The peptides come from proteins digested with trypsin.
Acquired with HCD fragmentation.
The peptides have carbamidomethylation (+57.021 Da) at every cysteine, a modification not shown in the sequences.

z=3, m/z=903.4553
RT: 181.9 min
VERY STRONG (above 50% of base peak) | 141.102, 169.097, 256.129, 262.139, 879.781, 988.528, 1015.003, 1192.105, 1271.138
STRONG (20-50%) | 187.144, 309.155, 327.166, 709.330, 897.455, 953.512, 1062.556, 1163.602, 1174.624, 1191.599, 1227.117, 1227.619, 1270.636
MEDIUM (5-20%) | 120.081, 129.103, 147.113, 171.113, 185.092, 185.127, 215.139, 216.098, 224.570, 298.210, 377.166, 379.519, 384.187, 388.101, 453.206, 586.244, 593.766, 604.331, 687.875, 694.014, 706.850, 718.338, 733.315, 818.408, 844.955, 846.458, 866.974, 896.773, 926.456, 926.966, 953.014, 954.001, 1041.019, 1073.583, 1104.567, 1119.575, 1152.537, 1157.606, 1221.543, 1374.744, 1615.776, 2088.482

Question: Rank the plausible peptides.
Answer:
- APSAGSDFAATSGTLTVTNLLEKVDDK (prob. 99%)

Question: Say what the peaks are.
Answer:
mz,ion
120.08,F immonium
129.10,y1-H2O
141.10,a2
147.11,y1
169.10,b2
185.09,internal PS
187.14,internal TL-CO
215.14,internal TL
216.10,internal TN
256.13,b3
262.14,y2
309.16,b4-H2O
327.17,b4
377.17,y3
384.19,b5
453.21,b6-H2O
586.24,b7
604.33,y5
687.88,y12^2+
733.32,b8
846.46,y7
866.97,y16^2+
879.78,y26^3+
897.46,parent-H2O^3+
953.01,y18^2+
953.51,y18^2+ M+1
988.53,y19^2+
1073.58,y9
1119.58,y21^2+
1157.61,y10-NH3
1174.62,y10
1191.60,y23^2+
1221.54,b14
1227.12,y24^2+
1227.62,y24^2+ M+1
1270.64,y25^2+
1271.14,y25^2+ M+1
1374.74,y12